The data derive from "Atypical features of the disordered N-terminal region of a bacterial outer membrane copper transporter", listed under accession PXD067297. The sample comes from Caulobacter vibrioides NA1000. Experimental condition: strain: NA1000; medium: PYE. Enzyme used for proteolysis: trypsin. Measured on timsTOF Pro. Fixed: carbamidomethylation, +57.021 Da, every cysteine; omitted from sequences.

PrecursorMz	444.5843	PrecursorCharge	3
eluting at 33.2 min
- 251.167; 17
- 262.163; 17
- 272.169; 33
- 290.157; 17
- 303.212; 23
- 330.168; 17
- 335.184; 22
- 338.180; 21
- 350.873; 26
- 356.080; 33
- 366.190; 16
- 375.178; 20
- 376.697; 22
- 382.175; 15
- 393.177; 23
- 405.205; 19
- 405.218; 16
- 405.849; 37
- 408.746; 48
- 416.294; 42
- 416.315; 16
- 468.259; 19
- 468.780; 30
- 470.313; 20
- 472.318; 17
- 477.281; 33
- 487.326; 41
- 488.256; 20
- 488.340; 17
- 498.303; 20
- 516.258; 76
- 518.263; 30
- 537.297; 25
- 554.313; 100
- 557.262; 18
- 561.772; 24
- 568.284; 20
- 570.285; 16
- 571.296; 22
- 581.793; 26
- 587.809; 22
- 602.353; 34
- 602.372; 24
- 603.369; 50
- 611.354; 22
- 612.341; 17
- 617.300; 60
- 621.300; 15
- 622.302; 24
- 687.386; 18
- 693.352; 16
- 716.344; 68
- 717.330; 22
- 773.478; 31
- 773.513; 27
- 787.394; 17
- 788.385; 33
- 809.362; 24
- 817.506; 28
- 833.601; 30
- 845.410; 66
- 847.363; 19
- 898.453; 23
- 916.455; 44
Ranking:
* [Gln->pyro-Glu]-QLGPHTLDALKR 99%
Matched intensity: 36% | Bonds covered: 9 of 11 | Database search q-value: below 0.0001 | From protein: Aldo-keto reductase family protein (CCNA_02590, A0A0H3C9H2) | Location: 83-94 | Organism: Caulobacter vibrioides | Observed mass: 1330.731 Da | Stretches of unproven order: Q1-L2, K11-R12
Annotation: 303.212 [y2]; 350.873 [y9+++]; 408.746 [y7++]; 416.294 [y3]; 470.313 [y4-NH3]; 477.281 [y8++]; 487.326 [y4]; 488.256 [a5]; 516.258 [b5]; 554.313 [y10++]; 602.353 [y5]; 617.300 [b6]; 845.410 [b8]; 898.453 [b9-H2O]; 916.455 [b9]